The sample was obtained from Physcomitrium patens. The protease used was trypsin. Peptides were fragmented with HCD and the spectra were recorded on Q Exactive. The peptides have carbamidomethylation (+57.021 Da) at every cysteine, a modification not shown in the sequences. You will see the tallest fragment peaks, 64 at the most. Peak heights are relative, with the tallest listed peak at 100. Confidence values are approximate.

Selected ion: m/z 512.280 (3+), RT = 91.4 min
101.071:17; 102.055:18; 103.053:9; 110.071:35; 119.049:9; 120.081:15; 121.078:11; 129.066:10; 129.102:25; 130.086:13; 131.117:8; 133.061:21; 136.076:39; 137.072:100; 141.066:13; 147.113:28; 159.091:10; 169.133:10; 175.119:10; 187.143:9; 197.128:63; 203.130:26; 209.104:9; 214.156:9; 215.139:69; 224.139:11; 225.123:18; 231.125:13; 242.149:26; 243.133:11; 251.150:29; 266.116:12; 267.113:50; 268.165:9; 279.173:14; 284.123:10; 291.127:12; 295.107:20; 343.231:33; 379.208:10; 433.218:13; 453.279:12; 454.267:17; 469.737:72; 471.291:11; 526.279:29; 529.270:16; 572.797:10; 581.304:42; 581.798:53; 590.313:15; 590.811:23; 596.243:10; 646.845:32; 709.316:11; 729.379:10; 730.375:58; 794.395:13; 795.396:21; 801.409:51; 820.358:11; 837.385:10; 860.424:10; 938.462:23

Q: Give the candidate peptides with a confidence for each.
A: ELIQLHASGDQPVK
Confidence: 0.99

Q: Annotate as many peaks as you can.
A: 147.113 is y_1, 343.231 is y_3, 471.291 is y_4, 730.375 is y_7, 801.409 is y_8, 938.462 is y_9, 469.737 is y_9^2+, 526.279 is y_10^2+, 590.313 is y_11^2+, 646.845 is y_12^2+, 243.133 is b_2, 129.102 is y_1-H2O, 130.086 is y_1-NH3, 453.279 is y_4-H2O, 454.267 is y_4-NH3, 581.304 is y_11-H2O^2+, 581.798 is y_11-NH3^2+, 225.123 is b_2-H2O, 102.055 is a_1, 215.139 is a_2, 169.133 is int PV-CO, 197.128 is int PV, 209.104 is int HA, 214.156 is int IQ-CO, 242.149 is int IQ, 251.150 is int LH, 379.208 is int QLH, 101.071 is Imm-Q, 110.071 is Imm-H, 590.811 is y_11^2+ isotope

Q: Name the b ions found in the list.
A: b2.

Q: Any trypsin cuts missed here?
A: Missed cleavages: none.